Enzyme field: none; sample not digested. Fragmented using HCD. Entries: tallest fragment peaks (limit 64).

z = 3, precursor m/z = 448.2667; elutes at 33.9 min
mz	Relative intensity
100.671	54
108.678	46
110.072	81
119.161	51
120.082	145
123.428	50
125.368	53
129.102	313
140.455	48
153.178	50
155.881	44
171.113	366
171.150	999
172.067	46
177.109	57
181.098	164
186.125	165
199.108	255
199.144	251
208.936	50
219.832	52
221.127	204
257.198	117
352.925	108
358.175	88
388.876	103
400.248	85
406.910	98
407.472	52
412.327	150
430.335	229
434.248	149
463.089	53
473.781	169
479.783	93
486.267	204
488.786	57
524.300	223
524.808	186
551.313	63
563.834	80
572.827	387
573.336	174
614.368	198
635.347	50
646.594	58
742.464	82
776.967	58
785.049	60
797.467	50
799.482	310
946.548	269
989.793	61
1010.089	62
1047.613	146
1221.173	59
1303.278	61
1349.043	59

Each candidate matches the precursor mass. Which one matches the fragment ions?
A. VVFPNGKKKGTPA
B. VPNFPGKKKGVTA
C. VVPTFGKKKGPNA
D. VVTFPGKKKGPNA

(C)
b and y ions with a match: 2 for A, 0 for B, 12 for C and 8 for D.

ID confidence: 99%
Annotation:
358.175,y4
486.267,y5
614.368,y6
742.464,y7
799.482,y8
400.248,y8^2
946.548,y9
473.781,y9^2
1047.613,y10
524.300,y10^2
572.827,y11^2
199.144,b2
563.834,y11-H2O^2
171.150,a2
171.113,int. PT-CO
181.098,int. PT-H2O
186.125,int. GK
199.108,int. PT
257.198,int. KK
120.082,imm F